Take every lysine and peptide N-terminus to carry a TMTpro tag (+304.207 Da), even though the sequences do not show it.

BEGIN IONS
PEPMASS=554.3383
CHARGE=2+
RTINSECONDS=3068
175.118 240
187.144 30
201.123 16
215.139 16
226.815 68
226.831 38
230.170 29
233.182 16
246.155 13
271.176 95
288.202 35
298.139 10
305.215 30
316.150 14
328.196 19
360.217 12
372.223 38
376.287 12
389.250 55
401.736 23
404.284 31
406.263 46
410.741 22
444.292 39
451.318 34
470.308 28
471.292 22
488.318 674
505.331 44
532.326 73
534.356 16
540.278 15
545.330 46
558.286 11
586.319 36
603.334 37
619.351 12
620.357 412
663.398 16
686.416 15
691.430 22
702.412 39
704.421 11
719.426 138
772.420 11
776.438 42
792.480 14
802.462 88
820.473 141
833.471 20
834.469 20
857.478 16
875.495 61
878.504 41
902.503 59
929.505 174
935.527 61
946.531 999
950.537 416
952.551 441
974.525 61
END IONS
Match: TVDVTIR - 0.99
Modifications: only the fixed ones; Theoretical neutral mass: 1106.6620 Da; Share of listed intensity explained: 44%; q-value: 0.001; Observed mass: 1106.662 Da; Order not shown by the fragments: none
Peaks accounted for: 175.118 y1, 288.202 y2, 389.250 y3, 488.318 y4, 702.412 y6, 406.263 b1, 505.331 b2, 620.357 b3, 719.426 b4, 820.473 b5, 271.176 y2-NH3, 372.223 y3-NH3, 470.308 y4-H2O, 471.292 y4-NH3, 586.319 y5-NH3, 802.462 b5-H2O, 691.430 a4, 792.480 a5, 545.330 prec-H2O^2, 187.144 internal TI-CO, 201.123 internal VT, 215.139 internal TI, 298.139 internal DVT-H2O, 316.150 internal DVT, 305.215 whole tag

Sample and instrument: For digestion, trypsin was used. The instrument was Orbitrap Fusion Lumos.